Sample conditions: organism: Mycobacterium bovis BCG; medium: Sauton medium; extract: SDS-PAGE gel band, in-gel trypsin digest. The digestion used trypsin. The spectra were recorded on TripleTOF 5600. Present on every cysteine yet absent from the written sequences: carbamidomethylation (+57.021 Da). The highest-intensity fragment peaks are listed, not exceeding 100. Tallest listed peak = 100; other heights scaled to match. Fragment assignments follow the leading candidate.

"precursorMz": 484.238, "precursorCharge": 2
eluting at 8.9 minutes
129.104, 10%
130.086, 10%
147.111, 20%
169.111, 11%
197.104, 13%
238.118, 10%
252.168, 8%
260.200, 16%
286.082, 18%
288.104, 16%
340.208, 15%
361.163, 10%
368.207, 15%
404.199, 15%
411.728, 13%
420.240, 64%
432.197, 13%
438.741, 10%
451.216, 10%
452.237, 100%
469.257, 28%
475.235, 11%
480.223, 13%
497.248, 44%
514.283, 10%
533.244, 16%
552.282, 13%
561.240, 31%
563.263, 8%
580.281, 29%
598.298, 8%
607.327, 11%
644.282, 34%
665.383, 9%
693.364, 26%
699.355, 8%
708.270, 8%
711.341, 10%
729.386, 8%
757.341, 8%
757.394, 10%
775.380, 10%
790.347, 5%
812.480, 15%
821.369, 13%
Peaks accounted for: 147.11 -> y1, 260.20 -> y2, 607.33 -> y5, 361.16 -> b3, 432.20 -> b4, 561.24 -> b5, 708.27 -> b6, 821.37 -> b7, 129.10 -> y1-H2O, 130.09 -> y1-NH3, 197.10 -> b2-NH3, 368.21 -> b4-CH4SO, 497.25 -> b5-CH4SO, 644.28 -> b6-CH4SO, 404.20 -> a4, 533.24 -> a5, 452.24 -> precursor-CH4SO²⁺, 475.24 -> precursor-H2O²⁺
Peptide call: RGM[Oxidation]AEM[Oxidation]LK
Conf.: near certain, 99%
Chemical formula: C38H70N12O13S2; Monoisotopic mass: 966.4627 Da; Intensity explained: 50%; Bonds covered: 5 of 7; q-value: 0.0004; Order not fixed by the main ion series: R1-M3